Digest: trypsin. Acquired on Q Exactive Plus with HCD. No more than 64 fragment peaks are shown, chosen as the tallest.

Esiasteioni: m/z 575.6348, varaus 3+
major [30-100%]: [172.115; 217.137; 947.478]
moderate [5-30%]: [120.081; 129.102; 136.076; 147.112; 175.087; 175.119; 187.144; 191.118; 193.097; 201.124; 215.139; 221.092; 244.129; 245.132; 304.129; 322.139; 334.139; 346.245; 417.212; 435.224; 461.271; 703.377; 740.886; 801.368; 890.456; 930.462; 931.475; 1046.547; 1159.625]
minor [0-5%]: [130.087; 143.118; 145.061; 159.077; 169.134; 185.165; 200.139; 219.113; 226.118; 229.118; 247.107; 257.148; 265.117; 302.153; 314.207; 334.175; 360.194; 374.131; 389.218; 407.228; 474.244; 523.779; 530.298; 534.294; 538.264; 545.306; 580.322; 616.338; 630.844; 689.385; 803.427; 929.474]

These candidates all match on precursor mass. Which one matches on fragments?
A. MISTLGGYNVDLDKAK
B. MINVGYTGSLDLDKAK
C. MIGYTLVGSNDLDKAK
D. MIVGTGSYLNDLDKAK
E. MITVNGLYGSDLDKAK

Choice C (MIGYTLVGSNDLDKAK).

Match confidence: firm, 99%
Identified fragments: 129.102 is y1-H2O, 130.087 is y1-NH3, 136.076 is imm Y, 145.061 is int. GS, 147.112 is y1, 187.144 is int. TL-CO, 193.097 is int. GY-CO, 200.139 is y2-H2O, 201.124 is y2-NH3, 215.139 is int. TL, 217.137 is a2, 221.092 is int. GY, 229.118 is int. DL, 244.129 is int. DK, 245.132 is b2, 247.107 is int. YT-H2O, 265.117 is int. YT, 302.153 is b3, 304.129 is int. GYT-H2O, 314.207 is int. TLV, 322.139 is int. GYT, 334.175 is int. IGY, 346.245 is y3, 374.131 is int. GSND, 435.224 is int. IGYT, 461.271 is y4, 474.244 is y9^2, 523.779 is y10^2, 580.322 is y11^2, 630.844 is y12^2, 689.385 is y6, 703.377 is y13-H2O^2, 740.886 is y14^2, 803.427 is y7, 890.456 is y8, 929.474 is y9-H2O, 930.462 is y9-NH3, 947.478 is y9, 1046.547 is y10, 1159.625 is y11